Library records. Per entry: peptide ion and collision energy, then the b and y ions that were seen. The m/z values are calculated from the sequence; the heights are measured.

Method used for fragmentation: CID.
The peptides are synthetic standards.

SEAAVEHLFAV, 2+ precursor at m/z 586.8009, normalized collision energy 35
189.1234 -> 20 "y2"
217.0819 -> 7 "b2"
288.1190 -> 7 "b3"
336.1918 -> 5 "y3"
359.1561 -> 7 "b4"
419.2087 -> 2 "b8++"
443.2451 -> 3 "y8++"
449.2758 -> 4 "y4"
458.2245 -> 10 "b5"
478.7636 -> 27 "y9++"
492.7429 -> 22 "b9++"
528.2615 -> 100 "b10++"
543.2849 -> 5 "y10++"
715.3774 -> 17 "y6"
724.3260 -> 6 "b7"
814.4457 -> 13 "y7"
837.4101 -> 19 "b8"
885.4828 -> 8 "y8"
956.5200 -> 23 "y9"
984.4785 -> 98 "b9"
1055.5156 -> 37 "b10"

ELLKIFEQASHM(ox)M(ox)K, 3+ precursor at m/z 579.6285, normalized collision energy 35
242.6601 -> 8 "b4++"
243.1339 -> 15 "b2"
333.1409 -> 15 "y5++"
368.6595 -> 8 "y6++"
432.6888 -> 38 "y7++"
441.1836 -> 23 "y3"
497.2101 -> 15 "y8++"
536.8055 -> 46 "b9++"
570.7443 -> 69 "y9++"
627.2863 -> 92 "y10++"
665.2745 -> 54 "y5"
691.3338 -> 69 "y11++"
736.3116 -> 31 "y6"
747.8758 -> 100 "y12++"
795.8864 -> 31 "b13++"
804.4178 -> 15 "y13++"
873.5081 -> 15 "b7"

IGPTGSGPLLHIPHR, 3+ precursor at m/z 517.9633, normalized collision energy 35
171.1128 -> 6 "b2"
409.2306 -> 29 "y3"
563.8276 -> 18 "y10++"
572.3297 -> 12 "b12++"
592.3384 -> 47 "y11++"
642.8622 -> 18 "y12++"
691.3886 -> 59 "y13++"
719.8993 -> 100 "y14++"

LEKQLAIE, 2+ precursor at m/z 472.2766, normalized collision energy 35
148.0604 -> 33 "y1"
243.1339 -> 31 "b2"
261.1445 -> 45 "y2"
306.6894 -> 1 "b5++"
332.1816 -> 14 "y3"
342.2080 -> 18 "b6++"
351.2133 -> 3 "y6++"
371.2289 -> 10 "b3"
398.7500 -> 34 "b7++"
415.7346 -> 25 "y7++"
445.2657 -> 9 "y4"
499.2875 -> 7 "b4"
573.3243 -> 7 "y5"
612.3715 -> 34 "b5"
683.4086 -> 89 "b6"
701.4192 -> 86 "y6"
796.4927 -> 100 "b7"
830.4618 -> 10 "y7"

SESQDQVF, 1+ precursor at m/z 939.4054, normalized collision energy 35
304.1139 -> 1 "b3"
393.2133 -> 2 "y3"
432.1725 -> 2 "b4"
508.2402 -> 1 "y4"
547.1995 -> 6 "b5"
636.2988 -> 2 "y5"
675.2580 -> 14 "b6"
723.3308 -> 9 "y6"
774.3264 -> 100 "b7"

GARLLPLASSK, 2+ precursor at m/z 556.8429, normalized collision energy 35
234.1448 -> 25 "y2"
285.1670 -> 13 "b3"
304.6976 -> 3 "b6++"
321.1768 -> 43 "y3"
361.2396 -> 5 "b7++"
392.2140 -> 26 "y4"
396.7581 -> 18 "b8++"
398.2510 -> 6 "b4"
440.2742 -> 8 "b9++"
483.7902 -> 14 "b10++"
492.8137 -> 3 "y9++"
505.2980 -> 6 "y5"
511.3351 -> 74 "b5"
528.3322 -> 3 "y10++"
602.3508 -> 73 "y6"
608.3879 -> 4 "b6"
715.4349 -> 13 "y7"
721.4719 -> 51 "b7"
792.5090 -> 100 "b8"
828.5189 -> 17 "y8"
879.5411 -> 63 "b9"
966.5731 -> 53 "b10"
984.6201 -> 19 "y9"

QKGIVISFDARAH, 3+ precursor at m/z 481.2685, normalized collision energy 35
156.0768 -> 15 "y1"
192.1111 -> 2 "y3++"
227.6297 -> 65 "y4++"
285.1432 -> 7 "y5++"
314.1823 -> 1 "b3"
320.2130 -> 9 "b6++"
358.6774 -> 36 "y6++"
363.7291 -> 6 "b7++"
383.2150 -> 13 "y3"
402.1934 -> 51 "y7++"
427.2664 -> 5 "b4"
437.2633 -> 19 "b8++"
454.2521 -> 34 "y4"
458.7354 -> 65 "y8++"
508.2696 -> 60 "y9++"
526.3348 -> 9 "b5"
530.2953 -> 3 "b10++"
564.8116 -> 5 "y10++"
569.2791 -> 40 "y5"
593.3224 -> 100 "y11++"
608.3458 -> 12 "b11++"
639.4188 -> 9 "b6"
643.8644 -> 21 "b12++"
657.3699 -> 15 "y12++"
716.3475 -> 19 "y6"
726.4509 -> 4 "b7"
803.3795 -> 21 "y7"
873.5193 -> 2 "b8"
916.4636 -> 1 "y8"
988.5462 -> 2 "b9"

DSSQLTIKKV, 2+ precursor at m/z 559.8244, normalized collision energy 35
203.0663 -> 3 "b2"
246.1812 -> 16 "y2"
374.2762 -> 14 "y3"
415.2789 -> 3 "y7++"
418.1569 -> 5 "b4"
458.7949 -> 23 "y8++"
487.3603 -> 10 "y4"
501.2849 -> 9 "b9++"
502.3109 -> 100 "y9++"
531.2409 -> 9 "b5"
588.4079 -> 23 "y5"
632.2886 -> 6 "b6"
701.4920 -> 19 "y6"
745.3727 -> 10 "b7"
829.5505 -> 6 "y7"
873.4677 -> 2 "b8"
916.5826 -> 5 "y8"
1001.5626 -> 4 "b9"

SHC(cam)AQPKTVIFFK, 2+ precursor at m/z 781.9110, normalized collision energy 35
225.0982 -> 5 "b2"
294.1812 -> 14 "y2"
341.1423 -> 10 "b6++"
385.1289 -> 14 "b3"
441.2496 -> 19 "y3"
455.7136 -> 5 "b8++"
456.1660 -> 14 "b4"
554.3337 -> 14 "y4"
561.7899 -> 10 "b10++"
584.2245 -> 43 "b5"
589.8502 -> 14 "y10++"
635.3240 -> 33 "b11++"
653.4021 -> 62 "y5"
669.8655 -> 71 "y11++"
681.2773 -> 14 "b6"
708.8583 -> 29 "b12++"
738.3950 -> 100 "y12++"
754.4498 -> 29 "y6"
979.5975 -> 62 "y8"
1009.4884 -> 10 "b9"
1107.6561 -> 14 "y9"
1122.5724 -> 14 "b10"
1178.6932 -> 24 "y10"
1269.6409 -> 19 "b11"
1338.7239 -> 19 "y11"
1416.7092 -> 10 "b12"

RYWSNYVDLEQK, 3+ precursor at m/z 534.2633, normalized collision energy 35
275.1714 -> 2 "y2"
316.6661 -> 4 "y5++"
320.1717 -> 1 "b2"
354.1666 -> 2 "b5++"
366.2003 -> 21 "y6++"
404.2140 -> 9 "y3"
435.6983 -> 36 "b6++"
447.7320 -> 11 "y7++"
485.2325 -> 46 "b7++"
504.7535 -> 4 "y8++"
506.2510 -> 9 "b3"
517.2980 -> 11 "y4"
542.7460 -> 2 "b8++"
593.2831 -> 3 "b4"
599.2880 -> 4 "b9++"
632.3250 -> 100 "y5"
663.8093 -> 5 "b10++"
707.3260 -> 26 "b5"
727.8386 -> 8 "b11++"
731.3934 -> 51 "y6"
870.3893 -> 36 "b6"
894.4567 -> 6 "y7"
969.4577 -> 1 "b7"
1084.4846 -> 1 "b8"

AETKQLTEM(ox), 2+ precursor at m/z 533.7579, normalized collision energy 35
166.0532 -> 11 "y1"
201.0870 -> 38 "b2"
215.6185 -> 6 "b4++"
279.6477 -> 38 "b5++"
295.0958 -> 6 "y2"
302.1347 -> 17 "b3"
336.1898 -> 4 "b6++"
383.1942 -> 19 "y6++"
396.1435 -> 26 "y3"
430.2296 -> 15 "b4"
433.7180 -> 83 "y7++"
498.2393 -> 28 "y8++"
509.2276 -> 34 "y4"
558.2882 -> 6 "b5"
637.2861 -> 25 "y5"
671.3723 -> 25 "b6"
765.3811 -> 19 "y6"
772.4199 -> 15 "b7"
866.4288 -> 100 "y7"
901.4625 -> 28 "b8"